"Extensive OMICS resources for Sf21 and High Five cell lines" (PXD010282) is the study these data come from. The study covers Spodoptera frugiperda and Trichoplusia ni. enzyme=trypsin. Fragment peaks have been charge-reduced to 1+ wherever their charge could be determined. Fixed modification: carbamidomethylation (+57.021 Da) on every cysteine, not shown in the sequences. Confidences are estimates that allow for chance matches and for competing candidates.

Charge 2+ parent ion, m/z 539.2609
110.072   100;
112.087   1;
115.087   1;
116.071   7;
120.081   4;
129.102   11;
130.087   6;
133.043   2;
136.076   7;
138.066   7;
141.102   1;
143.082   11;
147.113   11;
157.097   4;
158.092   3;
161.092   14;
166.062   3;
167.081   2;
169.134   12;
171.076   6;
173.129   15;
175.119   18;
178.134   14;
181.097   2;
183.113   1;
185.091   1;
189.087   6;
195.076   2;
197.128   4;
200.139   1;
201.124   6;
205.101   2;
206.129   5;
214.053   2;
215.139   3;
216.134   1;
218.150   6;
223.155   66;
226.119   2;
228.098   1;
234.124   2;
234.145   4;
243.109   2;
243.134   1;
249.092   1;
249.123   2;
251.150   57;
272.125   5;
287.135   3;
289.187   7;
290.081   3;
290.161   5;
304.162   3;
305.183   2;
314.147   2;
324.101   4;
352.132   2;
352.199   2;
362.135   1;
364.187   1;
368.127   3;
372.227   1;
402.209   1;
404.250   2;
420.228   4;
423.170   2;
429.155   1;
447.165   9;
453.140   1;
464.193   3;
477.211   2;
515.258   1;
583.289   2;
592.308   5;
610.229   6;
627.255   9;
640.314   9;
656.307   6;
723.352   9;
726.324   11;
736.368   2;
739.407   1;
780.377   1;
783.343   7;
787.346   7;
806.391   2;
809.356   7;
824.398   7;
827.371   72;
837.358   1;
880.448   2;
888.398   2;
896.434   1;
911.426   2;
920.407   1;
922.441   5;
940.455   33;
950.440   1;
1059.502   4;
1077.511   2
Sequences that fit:
#1 HLTVYCER | high
Elemental formula: C46H72N14O14S
Theoretical neutral mass: 1076.5073 Da
Precursor error: -0.1 ppm
Bonds covered: 7 of 7
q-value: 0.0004
Stretches of unproven order: none
Annotation:
- 110.072: imm(H)
- 112.087: imm(R-NH3)
- 133.043: imm(C(cam))
- 136.076: imm(Y)
- 158.092: y1-NH3+
- 173.129: internal TV-CO
- 175.119: y1+
- 183.113: internal TV-H2O
- 197.128: internal LT-H2O
- 201.124: internal TV
- 215.139: internal LT
- 223.155: a2+
- 251.150: b2+
- 287.135: y2-NH3+
- 290.081: internal CE
- 304.162: y2+
- 324.101: internal YC
- 352.199: b3+
- 364.187: internal TVY
- 423.170: internal VYC
- 447.165: y3-NH3+
- 464.193: y3+
- 610.229: y4-NH3+
- 627.255: y4+
- 726.324: y5+
- 809.356: y6-H2O+
- 827.371: y6+
- 922.441: y7-H2O+
- 940.455: y7+
- 1077.511: parent+